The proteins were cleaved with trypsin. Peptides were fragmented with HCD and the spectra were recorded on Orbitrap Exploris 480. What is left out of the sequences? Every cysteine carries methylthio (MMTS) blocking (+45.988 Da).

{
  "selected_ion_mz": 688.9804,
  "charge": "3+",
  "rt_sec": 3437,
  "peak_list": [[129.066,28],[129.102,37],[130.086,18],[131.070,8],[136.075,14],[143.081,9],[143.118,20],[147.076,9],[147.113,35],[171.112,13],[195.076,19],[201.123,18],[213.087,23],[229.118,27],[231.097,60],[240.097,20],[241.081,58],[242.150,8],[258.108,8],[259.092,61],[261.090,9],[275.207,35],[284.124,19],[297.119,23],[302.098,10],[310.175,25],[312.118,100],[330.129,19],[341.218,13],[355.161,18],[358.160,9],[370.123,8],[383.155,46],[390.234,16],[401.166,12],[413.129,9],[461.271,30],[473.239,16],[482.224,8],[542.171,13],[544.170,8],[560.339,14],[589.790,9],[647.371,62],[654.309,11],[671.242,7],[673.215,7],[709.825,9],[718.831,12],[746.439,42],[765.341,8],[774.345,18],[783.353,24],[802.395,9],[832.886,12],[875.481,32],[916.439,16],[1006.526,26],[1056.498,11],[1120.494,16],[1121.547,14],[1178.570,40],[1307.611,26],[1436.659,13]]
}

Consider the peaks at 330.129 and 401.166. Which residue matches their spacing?
The two peaks differ by 71.037; this matches alanine (A), residue mass 71.037.

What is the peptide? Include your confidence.
EEAAVEEEGDMEVSVADKK
Reliability: firm

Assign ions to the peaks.
y1-H2O at 129.102, y1-NH3 at 130.086, AA internal at 143.081, AV-CO internal at 143.118, y1 at 147.113, AV internal at 171.112, VE-CO internal at 201.123, VE internal at 229.118, a2 at 231.097, b2-H2O at 241.081, AAV internal at 242.150, b2 at 259.092, ME internal at 261.090, y2 at 275.207, EGD internal at 302.098, b3-H2O at 312.118, b3 at 330.129, VEE internal at 358.160, b4-H2O at 383.155, y3 at 390.234, b4 at 401.166, y4 at 461.271, b5-H2O at 482.224, y5 at 560.339, y11++ at 589.790, y6 at 647.371, y12++ at 654.309, y13-H2O++ at 709.825, y13++ at 718.831, y7 at 746.439, y14-H2O++ at 774.345, y14++ at 783.353, y15++ at 832.886, y8 at 875.481, y9 at 1006.526, y10 at 1121.547, y11 at 1178.570, y12 at 1307.611, y13 at 1436.659